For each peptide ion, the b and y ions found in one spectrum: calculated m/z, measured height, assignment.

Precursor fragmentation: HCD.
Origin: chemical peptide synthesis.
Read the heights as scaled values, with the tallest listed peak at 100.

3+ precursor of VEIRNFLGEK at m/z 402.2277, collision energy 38
> 863.473 3 = y7
> 759.415 3 = b6
> 707.372 3 = y6
> 612.346 12 = b5
> 593.329 3 = y5
> 553.304 9 = y9^2+
> 498.303 6 = b4
> 488.782 16 = y8^2+
> 446.261 13 = y4
> 432.240 4 = y7^2+
> 342.202 1 = b3
> 333.177 60 = y3
> 306.677 1 = b5^2+
> 276.155 14 = y2
> 249.655 1 = b4^2+
> 229.118 18 = b2
> 223.634 1 = y4^2+
> 167.092 1 = y3^2+
> 147.113 100 = y1

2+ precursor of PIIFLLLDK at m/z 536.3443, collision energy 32
> 974.628 25 = y8
> 861.544 100 = y7
> 748.460 45 = y6
> 601.392 10 = y5
> 584.381 8 = b5
> 488.308 13 = y4
> 375.224 10 = y3
> 324.228 16 = b3
> 262.140 13 = y2
> 211.144 82 = b2
> 147.113 13 = y1

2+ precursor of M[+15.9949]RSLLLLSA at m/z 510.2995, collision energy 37
> 843.512 18 = b7
> 730.428 100 = b6
> 617.344 70 = b5
> 504.260 16 = b4
> 365.718 2 = b6^2+
> 309.176 2 = b5^2+
> 290.171 2 = y3
> 177.087 61 = y2

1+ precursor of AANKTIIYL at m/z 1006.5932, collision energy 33
> 875.499 20 = b8
> 712.435 38 = b7
> 599.351 81 = b6
> 486.267 100 = b5
> 385.219 81 = b4
> 295.165 11 = y2
> 257.124 33 = b3
> 143.081 13 = b2

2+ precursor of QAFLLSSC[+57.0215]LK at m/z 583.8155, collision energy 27
> 1038.565 9 = y9
> 1020.518 1 = b9
> 967.528 58 = y8
> 820.460 40 = y7
> 707.376 95 = y6
> 660.372 1 = b6
> 594.292 100 = y5
> 573.340 2 = b5
> 507.260 17 = y4
> 484.268 3 = y8^2+
> 460.255 6 = b4
> 420.228 5 = y3
> 410.733 3 = y7^2+
> 354.191 1 = y6^2+
> 347.171 23 = b3
> 260.197 3 = y2
> 200.103 22 = b2
> 147.113 6 = y1

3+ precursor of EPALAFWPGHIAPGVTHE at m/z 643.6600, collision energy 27
> 1300.643 1 = y12
> 1114.564 11 = y11
> 1017.511 1 = y10
> 960.490 1 = y9
> 851.939 11 = y16^2+
> 823.431 6 = y8
> 816.420 10 = y15^2+
> 815.409 1 = b7
> 759.878 78 = y14^2+
> 724.359 64 = y13^2+
> 710.347 14 = y7
> 650.825 59 = y12^2+
> 645.835 1 = b12^2+
> 639.310 25 = y6
> 629.329 1 = b6
> 610.317 1 = b11^2+
> 557.786 100 = y11^2+
> 553.775 2 = b10^2+
> 542.257 2 = y5
> 509.259 3 = y10^2+
> 485.235 1 = y4
> 482.261 2 = b5
> 480.749 7 = y9^2+
> 412.219 1 = y8^2+
> 411.224 2 = b4
> 386.167 5 = y3
> 355.677 1 = y7^2+
> 320.158 4 = y6^2+
> 298.140 2 = b3
> 285.119 8 = y2
> 227.103 2 = b2
> 148.060 7 = y1

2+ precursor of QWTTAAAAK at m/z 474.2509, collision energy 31
> 819.436 16 = y8
> 801.389 35 = b8
> 633.357 100 = y7
> 532.309 49 = y6
> 431.261 43 = y5
> 360.224 25 = y4
> 317.182 6 = y7^2+
> 315.145 5 = b2
> 289.187 20 = y3
> 218.150 29 = y2
> 147.113 81 = y1

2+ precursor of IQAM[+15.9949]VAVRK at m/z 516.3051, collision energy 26
> 918.519 6 = y8
> 885.497 3 = b8
> 790.460 100 = y7
> 729.396 1 = b7
> 719.423 15 = y6
> 630.328 2 = b6
> 572.388 12 = y5
> 559.291 4 = b5
> 473.319 14 = y4
> 459.763 39 = y8^2+
> 443.252 6 = b8^2+
> 402.282 6 = y3
> 395.734 17 = y7^2+
> 313.187 12 = b3
> 303.214 7 = y2
> 242.150 52 = b2
> 147.113 5 = y1

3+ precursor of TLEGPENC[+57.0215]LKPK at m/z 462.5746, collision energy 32
> 1042.535 4 = y9
> 985.514 5 = y8
> 888.461 14 = y7
> 759.418 25 = y6
> 645.375 17 = y5
> 642.834 2 = y11^2+
> 627.298 4 = b6
> 586.292 16 = y10^2+
> 521.771 46 = y9^2+
> 493.260 45 = y8^2+
> 485.345 9 = y4
> 380.213 2 = y6^2+
> 372.261 20 = y3
> 344.182 2 = b3
> 244.166 100 = y2
> 215.139 45 = b2
> 147.113 24 = y1

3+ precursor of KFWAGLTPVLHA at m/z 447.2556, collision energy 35
> 804.440 3 = b7
> 703.393 49 = b6
> 637.367 8 = y6
> 590.309 49 = b5
> 557.326 1 = b10^2+
> 536.319 87 = y5
> 533.287 6 = b4
> 462.250 3 = b3
> 439.266 23 = y4
> 402.724 5 = b7^2+
> 340.198 43 = y3
> 319.187 6 = y6^2+
> 295.658 1 = b5^2+
> 276.171 4 = b2
> 268.663 79 = y5^2+
> 267.147 1 = b4^2+
> 227.114 100 = y2